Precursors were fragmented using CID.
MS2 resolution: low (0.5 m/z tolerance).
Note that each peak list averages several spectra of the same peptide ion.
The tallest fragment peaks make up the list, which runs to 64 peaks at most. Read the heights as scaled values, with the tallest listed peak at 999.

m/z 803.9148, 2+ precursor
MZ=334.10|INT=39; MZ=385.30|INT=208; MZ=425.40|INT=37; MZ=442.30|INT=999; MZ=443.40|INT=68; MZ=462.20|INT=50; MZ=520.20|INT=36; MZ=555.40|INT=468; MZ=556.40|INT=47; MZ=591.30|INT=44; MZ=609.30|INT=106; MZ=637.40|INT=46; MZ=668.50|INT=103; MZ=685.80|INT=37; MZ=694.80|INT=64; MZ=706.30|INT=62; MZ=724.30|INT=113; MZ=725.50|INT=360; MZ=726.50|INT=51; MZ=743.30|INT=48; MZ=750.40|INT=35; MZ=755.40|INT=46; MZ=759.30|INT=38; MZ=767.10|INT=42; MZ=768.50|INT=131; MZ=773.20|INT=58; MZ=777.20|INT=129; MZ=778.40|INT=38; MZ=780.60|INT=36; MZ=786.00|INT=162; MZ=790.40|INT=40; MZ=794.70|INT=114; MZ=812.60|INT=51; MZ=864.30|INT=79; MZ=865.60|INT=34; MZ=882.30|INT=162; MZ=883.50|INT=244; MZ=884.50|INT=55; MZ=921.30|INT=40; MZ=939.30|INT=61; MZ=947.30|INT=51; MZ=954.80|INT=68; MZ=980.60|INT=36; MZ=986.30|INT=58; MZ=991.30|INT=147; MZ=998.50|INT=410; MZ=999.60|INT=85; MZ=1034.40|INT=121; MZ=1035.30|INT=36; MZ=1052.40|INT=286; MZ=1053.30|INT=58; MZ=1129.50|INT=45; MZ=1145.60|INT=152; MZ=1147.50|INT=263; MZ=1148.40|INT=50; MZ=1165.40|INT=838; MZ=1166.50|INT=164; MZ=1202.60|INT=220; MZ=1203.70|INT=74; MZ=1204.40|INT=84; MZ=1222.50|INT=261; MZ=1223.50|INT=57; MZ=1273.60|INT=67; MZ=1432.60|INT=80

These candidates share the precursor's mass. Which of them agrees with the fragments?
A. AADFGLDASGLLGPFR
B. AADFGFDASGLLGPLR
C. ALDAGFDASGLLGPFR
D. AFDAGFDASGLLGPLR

D, which is AFDAGFDASGLLGPLR. Matched b and y ions by option: 6 for A, 20 for B, 3 for C and 24 for D.

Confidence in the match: 0.99
Annotation: b3 = 334.10, y3 = 385.30, y4 = 442.30, y4 isotope = 443.40, b5 = 462.20, y5 = 555.40, y5 isotope = 556.40, b6-H2O = 591.30, b6 = 609.30, y13^2+ = 637.40, y6 = 668.50, y14^2+ = 694.80, b7-H2O = 706.30, b7 = 724.30, y7 = 725.50, y7 isotope = 726.50, y15^2+ = 768.50, b8-H2O = 777.20, precursor-H2O^2+ = 794.70, y8 = 812.60, b9-H2O = 864.30, y9-H2O = 865.60, b9 = 882.30, y9 = 883.50, y9 isotope = 884.50, b10-H2O = 921.30, b10 = 939.30, y10-H2O = 980.60, y10 = 998.50, y10 isotope = 999.60, b11-H2O = 1034.40, b11-H2O isotope = 1035.30, b11 = 1052.40, b11 isotope = 1053.30, y11 = 1145.60, b12-H2O = 1147.50, b12-H2O isotope = 1148.40, b12 = 1165.40, b12 isotope = 1166.50, y12 = 1202.60, y12 isotope = 1203.70, b13 = 1222.50, b13 isotope = 1223.50, y13 = 1273.60, b15 = 1432.60